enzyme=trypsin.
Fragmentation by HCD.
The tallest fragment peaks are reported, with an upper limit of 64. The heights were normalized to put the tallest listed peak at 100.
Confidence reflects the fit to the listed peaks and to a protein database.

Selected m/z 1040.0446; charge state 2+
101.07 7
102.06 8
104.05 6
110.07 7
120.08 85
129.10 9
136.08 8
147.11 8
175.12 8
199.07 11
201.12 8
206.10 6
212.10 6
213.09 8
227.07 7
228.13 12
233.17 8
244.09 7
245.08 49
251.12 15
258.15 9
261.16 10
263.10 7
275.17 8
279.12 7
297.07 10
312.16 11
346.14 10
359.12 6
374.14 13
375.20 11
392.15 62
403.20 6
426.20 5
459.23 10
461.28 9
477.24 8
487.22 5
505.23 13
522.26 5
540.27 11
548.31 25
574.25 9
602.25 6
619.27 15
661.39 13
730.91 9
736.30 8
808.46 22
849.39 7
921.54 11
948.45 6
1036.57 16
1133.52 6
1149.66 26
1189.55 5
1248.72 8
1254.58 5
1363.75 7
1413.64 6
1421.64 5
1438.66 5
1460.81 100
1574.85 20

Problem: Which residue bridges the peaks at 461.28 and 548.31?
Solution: For a gap of 87.03, the match is serine (S), with residue mass 87.03.

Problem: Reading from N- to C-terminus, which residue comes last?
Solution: K, that is, lysine.

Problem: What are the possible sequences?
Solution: EDFLNPDVLDIFISSVQK [99%]

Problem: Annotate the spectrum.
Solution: {"Imm-Q": 101.07, "a1": 102.06, "Imm-F": 120.08, "y1-H2O": 129.10, "y1": 147.11, "internal-IS": 201.12, "internal-NP": 212.10, "internal-PD": 213.09, "b2-H2O": 227.07, "internal-LN": 228.13, "internal-FL-CO": 233.17, "b2": 245.08, "y2-NH3": 258.15, "internal-FL": 261.16, "internal-DF": 263.10, "y2": 275.17, "internal-PDV": 312.16, "b3-H2O": 374.14, "internal-FLN": 375.20, "b3": 392.15, "y4": 461.28, "b4-H2O": 487.22, "b4": 505.23, "internal-PDVLD": 540.27, "y5": 548.31, "b5-NH3": 602.25, "b5": 619.27, "y6": 661.39, "y13++": 730.91, "y7": 808.46, "y8": 921.54, "y9": 1036.57, "y10": 1149.66, "y11": 1248.72, "y12": 1363.75, "y13": 1460.81, "y14": 1574.85}

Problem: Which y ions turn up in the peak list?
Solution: y1, y2, y4, y5, y6, y7, y8, y9, y10, y11, y12, y13 and y14.

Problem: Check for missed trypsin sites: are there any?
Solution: None were missed.

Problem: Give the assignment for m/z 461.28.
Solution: Peak at m/z 461.28, assigned y4: the last 4 residues (SVQK), charge 1+.